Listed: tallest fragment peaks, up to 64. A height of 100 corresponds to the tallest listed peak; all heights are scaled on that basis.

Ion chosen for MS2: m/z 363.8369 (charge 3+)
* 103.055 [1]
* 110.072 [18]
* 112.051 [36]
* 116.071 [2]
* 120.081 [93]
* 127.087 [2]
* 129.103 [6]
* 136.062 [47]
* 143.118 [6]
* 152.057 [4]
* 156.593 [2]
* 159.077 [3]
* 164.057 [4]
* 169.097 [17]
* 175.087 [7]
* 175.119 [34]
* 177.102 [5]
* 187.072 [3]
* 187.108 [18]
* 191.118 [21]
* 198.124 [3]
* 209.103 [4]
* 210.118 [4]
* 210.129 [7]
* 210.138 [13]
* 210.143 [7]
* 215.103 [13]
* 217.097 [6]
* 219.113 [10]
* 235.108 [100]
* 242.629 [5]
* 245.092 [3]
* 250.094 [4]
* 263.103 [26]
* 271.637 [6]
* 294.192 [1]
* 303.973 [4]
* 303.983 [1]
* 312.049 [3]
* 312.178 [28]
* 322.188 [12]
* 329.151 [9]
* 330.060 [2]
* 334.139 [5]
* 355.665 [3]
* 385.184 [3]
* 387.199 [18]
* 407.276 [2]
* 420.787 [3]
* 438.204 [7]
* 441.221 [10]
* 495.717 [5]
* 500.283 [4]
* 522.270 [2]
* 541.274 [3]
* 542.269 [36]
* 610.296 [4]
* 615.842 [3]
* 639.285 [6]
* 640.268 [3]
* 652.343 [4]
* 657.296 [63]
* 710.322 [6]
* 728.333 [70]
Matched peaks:
- 175.119: y1
- 312.178: y2
- 156.593: y2(2+)
- 441.221: y3
- 542.269: y4
- 271.637: y4(2+)
- 657.296: y5
- 329.151: y5(2+)
- 728.333: y6
- 438.204: y7(2+)
- 495.717: y8(2+)
- 215.103: b2
- 639.285: y5-H2O
- 640.268: y5-NH3
- 710.322: y6-H2O
- 355.665: y6-H2O(2+)
- 187.108: a2
- 159.077: internal AD-CO
- 187.072: internal AD
- 191.118: internal FA-CO
- 219.113: internal FA
- 235.108: internal DF-CO
- 263.103: internal DF
- 334.139: internal DFA
- 110.072: H immonium
- 120.081: F immonium
Peptide matches:
1) VDFADTEHR: 99%
Mods: none; Theoretical neutral mass: 1088.4887 Da; Precursor mass error: +0.2 ppm; Matched intensity: 69%; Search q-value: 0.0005; Source protein: RNA-binding protein 15 (Rbm15, Q0VBL3); Position in protein: 523-531; Neutral mass: 1088.489 Da

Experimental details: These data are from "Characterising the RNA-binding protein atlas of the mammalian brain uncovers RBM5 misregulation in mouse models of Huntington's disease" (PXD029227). Species of origin: Mus musculus. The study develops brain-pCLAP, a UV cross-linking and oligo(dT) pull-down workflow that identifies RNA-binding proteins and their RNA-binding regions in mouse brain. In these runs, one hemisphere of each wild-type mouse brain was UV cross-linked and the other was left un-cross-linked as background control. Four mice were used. Recorded for this sample: material: brain hemisphere dissociated cells; genotype: wild type (R6/2 littermate); treatment: UV cross-linked (254 nm); extract: oligo(dT) pull-down of RNA-bound peptides; method: Q Exactive HF, C18 nanoLC, DDA. Digestion: trypsin. Fragmentation = HCD.